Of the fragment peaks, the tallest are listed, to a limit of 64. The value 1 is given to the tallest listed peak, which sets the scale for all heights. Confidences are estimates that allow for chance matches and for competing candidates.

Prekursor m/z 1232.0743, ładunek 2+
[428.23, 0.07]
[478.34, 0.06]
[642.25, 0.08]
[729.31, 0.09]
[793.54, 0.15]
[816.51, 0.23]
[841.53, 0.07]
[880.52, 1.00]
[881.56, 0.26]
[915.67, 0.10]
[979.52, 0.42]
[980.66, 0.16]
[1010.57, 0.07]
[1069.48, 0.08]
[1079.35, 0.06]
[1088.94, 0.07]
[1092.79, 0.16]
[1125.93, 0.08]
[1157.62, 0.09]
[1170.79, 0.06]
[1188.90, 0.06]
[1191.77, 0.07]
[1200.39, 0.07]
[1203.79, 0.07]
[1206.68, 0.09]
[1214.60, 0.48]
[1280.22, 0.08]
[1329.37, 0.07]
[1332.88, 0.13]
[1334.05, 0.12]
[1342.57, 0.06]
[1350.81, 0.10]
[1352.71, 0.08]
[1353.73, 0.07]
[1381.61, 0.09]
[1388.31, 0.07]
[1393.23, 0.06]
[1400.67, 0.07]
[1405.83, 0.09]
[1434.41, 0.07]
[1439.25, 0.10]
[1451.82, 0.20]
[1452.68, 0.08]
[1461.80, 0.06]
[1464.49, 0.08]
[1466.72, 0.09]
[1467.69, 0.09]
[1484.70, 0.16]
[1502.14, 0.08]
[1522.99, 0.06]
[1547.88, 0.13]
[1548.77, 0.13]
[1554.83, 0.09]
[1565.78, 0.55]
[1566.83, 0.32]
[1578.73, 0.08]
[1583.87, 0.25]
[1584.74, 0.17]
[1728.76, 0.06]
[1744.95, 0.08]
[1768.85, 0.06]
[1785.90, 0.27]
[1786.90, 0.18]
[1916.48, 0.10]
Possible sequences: {"AAATESFGYNTEEIVSSDIVGM[+15.9949]R": "99%"}
Modified residues: oxidation on M22; Chemical formula: C104H163N27O40S; Error: +2.8 ppm; Share of listed intensity explained: 65%; Residues whose order the peaks leave open: T4-E5, S6-F7, G8-Y9, S17-I19, V20-R23
Fragment matches:
| m/z | ion |
|---|---|
| 478.34 | y4+ |
| 793.54 | y7+ |
| 880.52 | y8+ |
| 979.52 | y9+ |
| 1092.79 | y10+ |
| 1350.81 | y12+ |
| 1451.82 | y13+ |
| 1565.78 | y14+ |
| 1785.90 | y16+ |
| 1010.57 | y18++ |
| 1125.93 | y20++ |
| 1484.70 | b14+ |
| 1583.87 | b15+ |
| 1203.79 | y11-H2O+ |
| 1547.88 | y14-H2O+ |
| 1768.85 | y16-NH3+ |
| 1466.72 | b14-H2O+ |
| 1467.69 | b14-NH3+ |
| 1214.60 | a12+ |
| 881.56 | y8+ isotope |
| 980.66 | y9+ isotope |
| 1452.68 | y13+ isotope |
| 1548.77 | y14-H2O+ isotope |
| 1566.83 | y14+ isotope |
| 1584.74 | b15+ isotope |
| 1786.90 | y16+ isotope |

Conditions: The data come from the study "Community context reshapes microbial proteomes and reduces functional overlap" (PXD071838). The protease used was trypsin. The data were collected using CID fragmentation. MS2 resolution: low (0.5 m/z tolerance).